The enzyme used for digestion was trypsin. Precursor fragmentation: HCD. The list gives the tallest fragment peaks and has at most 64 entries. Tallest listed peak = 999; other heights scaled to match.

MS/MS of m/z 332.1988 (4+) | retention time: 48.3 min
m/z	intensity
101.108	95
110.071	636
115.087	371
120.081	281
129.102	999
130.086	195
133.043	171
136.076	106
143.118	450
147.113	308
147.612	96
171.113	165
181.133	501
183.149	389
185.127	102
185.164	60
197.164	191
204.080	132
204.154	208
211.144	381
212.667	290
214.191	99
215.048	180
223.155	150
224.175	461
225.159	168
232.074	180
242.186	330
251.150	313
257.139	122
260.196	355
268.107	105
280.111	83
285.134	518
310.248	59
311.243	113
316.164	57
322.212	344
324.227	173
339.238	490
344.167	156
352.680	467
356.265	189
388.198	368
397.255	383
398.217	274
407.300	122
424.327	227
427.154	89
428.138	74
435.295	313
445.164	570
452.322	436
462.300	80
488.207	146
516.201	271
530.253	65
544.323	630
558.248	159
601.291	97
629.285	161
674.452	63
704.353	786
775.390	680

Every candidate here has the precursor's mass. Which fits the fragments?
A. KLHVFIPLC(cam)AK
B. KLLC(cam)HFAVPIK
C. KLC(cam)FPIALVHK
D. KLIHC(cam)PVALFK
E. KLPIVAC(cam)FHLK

Best fit: E
b and y ions matched in the spectrum: 2 for A, 3 for B, 2 for C, 2 for D and 11 for E.

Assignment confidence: 99%
Peak identities: 129.102 [y1-H2O] | 704.353 [y5] | 775.390 [y6] | 110.071 [imm H] | 544.323 [y4] | 445.164 [internal-C(cam)FH] | 285.134 [internal-FH] | 339.238 [b3] | 352.680 [y5++] | 224.175 [b2-H2O] | 143.118 [internal-VA-CO] | 452.322 [b4] | 183.149 [internal-LP-CO] | 397.255 [y3] | 211.144 [internal-LP] | 388.198 [y6++] | 260.196 [y2] | 322.212 [b3-NH3] | 242.186 [b2] | 251.150 [internal-HL] | 435.295 [b4-NH3] | 147.113 [y1] | 120.081 [imm F] | 398.217 [internal-FHL] | 516.201 [internal-AC(cam)FH] | 424.327 [a4] | 130.086 [y1-NH3] | 232.074 [internal-AC(cam)] | 324.227 [internal-LPI] | 133.043 [imm C(cam)] | 225.159 [b2-NH3] | 171.113 [internal-VA] | 558.248 [internal-C(cam)FHL] | 344.167 [y5-NH3++] | 223.155 [internal-HL-CO] | 204.080 [internal-AC(cam)-CO] | 257.139 [internal-FH-CO] | 311.243 [a3] | 214.191 [a2] | 101.108 [a1]